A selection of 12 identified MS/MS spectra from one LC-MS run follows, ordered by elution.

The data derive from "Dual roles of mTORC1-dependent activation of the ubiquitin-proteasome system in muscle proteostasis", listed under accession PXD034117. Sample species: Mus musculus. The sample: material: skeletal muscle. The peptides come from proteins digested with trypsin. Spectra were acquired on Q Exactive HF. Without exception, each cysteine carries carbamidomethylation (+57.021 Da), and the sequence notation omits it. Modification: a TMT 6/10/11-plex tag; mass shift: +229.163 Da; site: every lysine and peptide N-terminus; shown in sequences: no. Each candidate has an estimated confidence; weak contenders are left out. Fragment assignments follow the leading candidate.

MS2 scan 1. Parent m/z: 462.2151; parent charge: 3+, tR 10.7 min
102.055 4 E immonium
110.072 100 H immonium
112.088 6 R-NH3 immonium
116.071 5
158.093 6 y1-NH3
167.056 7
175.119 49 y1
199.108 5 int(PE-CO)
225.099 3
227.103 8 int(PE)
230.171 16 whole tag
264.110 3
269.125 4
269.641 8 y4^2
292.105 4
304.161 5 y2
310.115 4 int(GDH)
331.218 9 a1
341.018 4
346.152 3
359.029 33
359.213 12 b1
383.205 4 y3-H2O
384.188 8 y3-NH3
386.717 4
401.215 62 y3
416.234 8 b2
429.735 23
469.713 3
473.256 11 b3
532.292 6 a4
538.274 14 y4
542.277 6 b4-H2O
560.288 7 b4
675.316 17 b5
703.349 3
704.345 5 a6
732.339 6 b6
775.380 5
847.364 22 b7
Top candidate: EGGSDGDHPER - 0.99
Modifications: only the fixed ones
Elemental formula: C52[13C]4H86N17[15N]O23
Mass error: +1.2 ppm
Share of listed intensity explained: 80%
Source protein: 17S U2 SnRNP complex component HTATSF1 (Htatsf1, Q8BGC0)
Organism: Mus musculus
Measured neutral mass: 1383.623 Da
Order not shown by the fragments: none

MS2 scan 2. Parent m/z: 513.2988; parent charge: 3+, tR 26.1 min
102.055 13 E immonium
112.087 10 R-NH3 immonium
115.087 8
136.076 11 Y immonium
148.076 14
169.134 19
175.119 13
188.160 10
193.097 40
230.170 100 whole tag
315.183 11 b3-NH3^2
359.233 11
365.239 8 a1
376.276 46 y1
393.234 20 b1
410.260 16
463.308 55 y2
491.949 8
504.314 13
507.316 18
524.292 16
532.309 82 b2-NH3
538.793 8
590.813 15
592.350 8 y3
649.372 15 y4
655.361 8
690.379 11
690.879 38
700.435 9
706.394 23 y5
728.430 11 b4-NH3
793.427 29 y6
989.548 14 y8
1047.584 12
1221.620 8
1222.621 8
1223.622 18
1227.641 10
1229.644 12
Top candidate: YRPVSGGESK - 0.99
Modifications: only the fixed ones
Elemental formula: C62[13C]8H114N16[15N]2O20
Mass error: +5.2 ppm
Share of listed intensity explained: 57%
Source protein: Collagen alpha-1(XII) chain (Col12a1, Q60847)
Organism: Mus musculus
Measured neutral mass: 1536.875 Da
Order not shown by the fragments: P3-V4

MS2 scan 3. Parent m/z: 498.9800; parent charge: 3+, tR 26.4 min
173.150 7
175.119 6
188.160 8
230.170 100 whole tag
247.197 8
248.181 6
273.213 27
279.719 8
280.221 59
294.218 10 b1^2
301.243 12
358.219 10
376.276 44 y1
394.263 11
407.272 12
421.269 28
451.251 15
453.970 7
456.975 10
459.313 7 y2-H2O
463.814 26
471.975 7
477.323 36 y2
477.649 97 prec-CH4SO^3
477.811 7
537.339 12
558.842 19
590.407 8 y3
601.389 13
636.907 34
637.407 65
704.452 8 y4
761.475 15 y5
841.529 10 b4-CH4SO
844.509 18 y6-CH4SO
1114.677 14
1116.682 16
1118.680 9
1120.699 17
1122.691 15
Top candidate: KM[Oxidation]GNITK - 0.90
Modifications: oxidation on M2
Elemental formula: C57[13C]12H122N13[15N]3O17S
Mass error: -1.8 ppm
Share of listed intensity explained: 42%
Measured neutral mass: 1493.918 Da
Order not shown by the fragments: none

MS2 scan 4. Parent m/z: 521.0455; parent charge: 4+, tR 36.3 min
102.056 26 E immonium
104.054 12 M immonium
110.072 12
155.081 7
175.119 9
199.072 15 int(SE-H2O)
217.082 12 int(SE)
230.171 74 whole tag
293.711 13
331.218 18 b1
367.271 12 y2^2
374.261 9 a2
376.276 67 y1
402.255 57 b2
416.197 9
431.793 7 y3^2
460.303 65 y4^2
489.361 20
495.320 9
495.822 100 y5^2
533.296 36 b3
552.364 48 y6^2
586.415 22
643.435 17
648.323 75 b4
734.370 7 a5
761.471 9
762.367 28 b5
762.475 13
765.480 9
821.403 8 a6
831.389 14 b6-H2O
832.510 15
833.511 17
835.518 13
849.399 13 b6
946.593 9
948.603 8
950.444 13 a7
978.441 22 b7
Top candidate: TAMDNSEIAGEKK - 0.99
Modifications: only the fixed ones
Elemental formula: C80[13C]12H156N19[15N]3O29S
Mass error: +4.1 ppm
Share of listed intensity explained: 77%
Source protein: MICOS complex subunit Mic60 (Immt, Q8CAQ8)
Organism: Mus musculus
Measured neutral mass: 2080.153 Da
Order not shown by the fragments: none

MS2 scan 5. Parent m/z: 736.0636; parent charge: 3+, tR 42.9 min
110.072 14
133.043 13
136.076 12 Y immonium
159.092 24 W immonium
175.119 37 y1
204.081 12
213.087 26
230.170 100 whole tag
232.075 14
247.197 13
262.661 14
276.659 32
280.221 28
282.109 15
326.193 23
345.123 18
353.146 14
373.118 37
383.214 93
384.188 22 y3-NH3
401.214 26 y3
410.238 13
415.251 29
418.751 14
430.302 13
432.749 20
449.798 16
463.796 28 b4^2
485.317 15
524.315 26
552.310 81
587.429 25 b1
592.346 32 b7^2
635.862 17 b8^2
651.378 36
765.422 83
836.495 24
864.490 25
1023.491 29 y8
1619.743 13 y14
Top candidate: KPQNAADSYSWVPER - 0.90
Modifications: only the fixed ones
Elemental formula: C93[13C]8H154N24[15N]2O29
Mass error: +4.8 ppm
Share of listed intensity explained: 32%
Source protein: Complement component C1q receptor (Cd93, O89103)
Organism: Mus musculus
Measured neutral mass: 2205.169 Da
Order not shown by the fragments: P2-N4, A5-D7, Y9-V12, P13-E14

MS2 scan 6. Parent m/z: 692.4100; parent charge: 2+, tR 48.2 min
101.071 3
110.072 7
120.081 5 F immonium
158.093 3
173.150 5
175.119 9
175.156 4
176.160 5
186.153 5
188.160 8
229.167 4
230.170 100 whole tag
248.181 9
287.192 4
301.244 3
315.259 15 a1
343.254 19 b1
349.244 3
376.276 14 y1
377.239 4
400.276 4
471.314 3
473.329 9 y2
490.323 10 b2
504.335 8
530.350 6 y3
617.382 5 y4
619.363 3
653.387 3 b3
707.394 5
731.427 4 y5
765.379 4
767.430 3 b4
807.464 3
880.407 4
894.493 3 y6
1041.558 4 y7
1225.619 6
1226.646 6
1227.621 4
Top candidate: IFYNSGPK - 0.99
Modifications: only the fixed ones
Elemental formula: C60[13C]8H104N12[15N]2O16
Mass error: +6.5 ppm
Share of listed intensity explained: 62%
Source protein: Tudor domain-containing protein 3 (Tdrd3, Q91W18)
Organism: Mus musculus
Measured neutral mass: 1382.805 Da
Order not shown by the fragments: none

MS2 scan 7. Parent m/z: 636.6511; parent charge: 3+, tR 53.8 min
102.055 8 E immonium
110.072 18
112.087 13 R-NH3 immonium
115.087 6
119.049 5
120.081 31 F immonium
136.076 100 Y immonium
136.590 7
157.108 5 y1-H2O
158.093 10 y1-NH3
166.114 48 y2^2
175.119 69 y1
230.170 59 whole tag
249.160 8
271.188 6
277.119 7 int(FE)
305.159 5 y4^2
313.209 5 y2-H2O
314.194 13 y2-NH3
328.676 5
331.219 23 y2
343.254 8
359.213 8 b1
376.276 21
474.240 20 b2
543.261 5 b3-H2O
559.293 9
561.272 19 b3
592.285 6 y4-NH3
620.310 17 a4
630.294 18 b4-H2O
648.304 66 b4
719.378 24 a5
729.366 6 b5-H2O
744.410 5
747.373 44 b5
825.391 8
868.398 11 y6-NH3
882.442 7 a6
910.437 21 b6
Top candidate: EDSSVYIFEYDRR - 0.99
Modifications: only the fixed ones
Elemental formula: C82[13C]4H127N20[15N]O28
Mass error: +2.7 ppm
Share of listed intensity explained: 86%
Source protein: EEF1A lysine methyltransferase 1 (Eef1akmt1, Q9CY45)
Organism: Mus musculus
Measured neutral mass: 1906.931 Da
Order not shown by the fragments: I7-E9, Y10-D11

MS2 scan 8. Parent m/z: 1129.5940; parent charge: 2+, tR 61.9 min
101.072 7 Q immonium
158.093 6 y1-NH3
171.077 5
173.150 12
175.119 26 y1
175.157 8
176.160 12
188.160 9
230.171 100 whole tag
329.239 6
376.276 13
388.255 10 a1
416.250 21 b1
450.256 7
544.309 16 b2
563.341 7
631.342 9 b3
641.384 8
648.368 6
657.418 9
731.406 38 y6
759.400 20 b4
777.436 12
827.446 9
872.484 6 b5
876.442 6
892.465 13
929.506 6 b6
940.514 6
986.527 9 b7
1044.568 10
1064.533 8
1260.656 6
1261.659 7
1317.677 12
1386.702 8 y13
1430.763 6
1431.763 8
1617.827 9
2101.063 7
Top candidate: WQSQLGGLQGQDLSQVER - 0.99
Modifications: only the fixed ones
Elemental formula: C94[13C]4H157N28[15N]O32
Mass error: +3.6 ppm
Share of listed intensity explained: 56%
Source protein: Laminin subunit alpha-5 (Lama5, Q61001)
Organism: Mus musculus
Measured neutral mass: 2257.173 Da
Order not shown by the fragments: L8-D12, L13-E17

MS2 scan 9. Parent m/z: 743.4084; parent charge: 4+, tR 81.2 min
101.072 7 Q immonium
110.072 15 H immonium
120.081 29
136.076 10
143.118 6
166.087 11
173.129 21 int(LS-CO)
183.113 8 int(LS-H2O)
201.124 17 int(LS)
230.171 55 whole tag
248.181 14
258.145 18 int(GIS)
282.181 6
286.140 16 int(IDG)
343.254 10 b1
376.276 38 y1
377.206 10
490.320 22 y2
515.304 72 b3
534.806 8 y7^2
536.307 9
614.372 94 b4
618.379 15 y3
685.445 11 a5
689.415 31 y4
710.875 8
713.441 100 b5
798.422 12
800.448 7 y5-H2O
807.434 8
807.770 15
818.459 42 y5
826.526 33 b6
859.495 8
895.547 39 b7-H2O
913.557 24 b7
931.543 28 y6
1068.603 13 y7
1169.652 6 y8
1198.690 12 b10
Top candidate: IGDVVLSIDGISAQGM[Oxidation]THLEAQNK - 0.99
Modifications: oxidation on M16
Elemental formula: C122[13C]8H218N32[15N]2O42S
Mass error: +5.0 ppm
Share of listed intensity explained: 84%
Source protein: PDZ and LIM domain protein 5 (Pdlim5, Q8CI51)
Organism: Mus musculus
Measured neutral mass: 2969.604 Da
Order not shown by the fragments: G2-D3, I8-G10, I11-M16

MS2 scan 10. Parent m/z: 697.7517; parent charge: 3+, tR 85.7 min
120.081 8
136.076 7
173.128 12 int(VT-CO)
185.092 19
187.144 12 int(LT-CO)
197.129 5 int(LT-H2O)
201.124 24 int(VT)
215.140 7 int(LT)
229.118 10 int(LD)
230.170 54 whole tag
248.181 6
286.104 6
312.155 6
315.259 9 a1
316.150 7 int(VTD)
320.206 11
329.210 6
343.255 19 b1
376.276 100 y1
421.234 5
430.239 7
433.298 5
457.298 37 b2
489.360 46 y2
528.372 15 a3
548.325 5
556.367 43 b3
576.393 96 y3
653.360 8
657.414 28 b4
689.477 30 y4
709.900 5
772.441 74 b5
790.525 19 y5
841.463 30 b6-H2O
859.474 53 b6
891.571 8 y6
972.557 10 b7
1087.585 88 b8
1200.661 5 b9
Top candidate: INVTDSLDLTTLSIK - 0.99
Modifications: only the fixed ones
Elemental formula: C87[13C]8H165N19[15N]2O30
Mass error: +4.4 ppm
Share of listed intensity explained: 89%
Measured neutral mass: 2090.233 Da
Order not shown by the fragments: none

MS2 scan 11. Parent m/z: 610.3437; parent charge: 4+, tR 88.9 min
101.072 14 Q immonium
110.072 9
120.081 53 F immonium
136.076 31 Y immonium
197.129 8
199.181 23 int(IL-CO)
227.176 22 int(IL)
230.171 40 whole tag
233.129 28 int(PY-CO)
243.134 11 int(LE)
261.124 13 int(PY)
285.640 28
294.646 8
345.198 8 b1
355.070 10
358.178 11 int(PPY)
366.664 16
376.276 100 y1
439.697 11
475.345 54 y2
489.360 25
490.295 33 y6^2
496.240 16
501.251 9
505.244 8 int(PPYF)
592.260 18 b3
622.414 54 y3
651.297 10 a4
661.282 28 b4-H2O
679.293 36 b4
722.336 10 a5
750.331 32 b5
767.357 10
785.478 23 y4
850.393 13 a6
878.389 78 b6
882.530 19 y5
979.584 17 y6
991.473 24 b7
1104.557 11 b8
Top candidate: DSCSAQILILEPPYFVK - 0.99
Modifications: only the fixed ones
Elemental formula: C107[13C]8H182N22[15N]2O31S
Mass error: +5.1 ppm
Share of listed intensity explained: 84%
Source protein: Titin (Ttn, A2ASS6)
Organism: Mus musculus
Measured neutral mass: 2437.346 Da
Order not shown by the fragments: S2-C3, I9-E11

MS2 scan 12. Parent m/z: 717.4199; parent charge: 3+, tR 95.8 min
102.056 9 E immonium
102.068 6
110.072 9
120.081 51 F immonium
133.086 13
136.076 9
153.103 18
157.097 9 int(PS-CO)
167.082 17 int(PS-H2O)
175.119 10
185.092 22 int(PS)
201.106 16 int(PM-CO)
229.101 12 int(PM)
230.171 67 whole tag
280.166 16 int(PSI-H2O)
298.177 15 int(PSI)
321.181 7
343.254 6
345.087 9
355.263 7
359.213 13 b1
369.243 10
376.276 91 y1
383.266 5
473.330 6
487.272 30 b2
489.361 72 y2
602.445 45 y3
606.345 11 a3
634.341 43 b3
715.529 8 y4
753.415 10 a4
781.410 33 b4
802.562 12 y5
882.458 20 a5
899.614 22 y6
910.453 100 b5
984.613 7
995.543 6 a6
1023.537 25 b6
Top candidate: EQFFEIPMPSIILK - 0.99
Modifications: only the fixed ones
Elemental formula: C97[13C]8H166N18[15N]2O25S
Mass error: +5.4 ppm
Share of listed intensity explained: 87%
Source protein: Lysophospholipase D GDPD1 (Gdpd1, Q9CRY7)
Organism: Mus musculus
Measured neutral mass: 2149.238 Da
Order not shown by the fragments: P7-M8